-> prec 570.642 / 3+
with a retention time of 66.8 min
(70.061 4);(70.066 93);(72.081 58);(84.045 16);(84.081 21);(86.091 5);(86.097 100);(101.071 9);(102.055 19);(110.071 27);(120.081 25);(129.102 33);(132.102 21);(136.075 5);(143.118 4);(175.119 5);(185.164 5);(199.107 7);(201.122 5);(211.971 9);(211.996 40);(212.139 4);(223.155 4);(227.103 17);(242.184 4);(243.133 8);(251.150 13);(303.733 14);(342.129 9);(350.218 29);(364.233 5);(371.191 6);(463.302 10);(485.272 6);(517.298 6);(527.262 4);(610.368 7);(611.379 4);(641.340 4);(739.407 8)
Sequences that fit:
#1 VLHLFEPEDLKQEL (90%)
Modifications: none; Calculated mass: 1708.9036 Da; Backbone bonds with an ion: 6 of 13; Neutral mass: 1708.904 Da; Order not shown by the fragments: V1-H3, P7-L10, K11-E13
Ions assigned:
86.097 → L/I immonium
70.066 → P immonium
72.081 → V immonium
350.218 → b(3)
110.071 → H immonium
120.081 → F immonium
84.081 → K-NH3 immonium
132.102 → y(1)
102.055 → E immonium
227.103 → EP internal
84.045 → E-H2O immonium
251.150 → LH internal
463.302 → b(4)
101.071 → Q immonium
342.129 → PED internal
739.407 → b(6)
243.133 → y(2)-H2O
610.368 → b(5)
199.107 → EP-CO internal
371.191 → y(3)-H2O
517.298 → y(4)
485.272 → DLKQ internal
185.164 → a(2)
364.233 → LHL internal
242.184 → LK internal
223.155 → LH-CO internal
527.262 → HLFE internal

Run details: The sample was prepared from Fructobacillus tropaeoli. The sample: strain: CRL 2034; material: cell-free extract; medium: MRSf; time: 24 h growth; extract: size-exclusion chromatography selenium peak fraction, trypsin digest. The digesting enzyme was trypsin. Acquired on Q Exactive HF with HCD.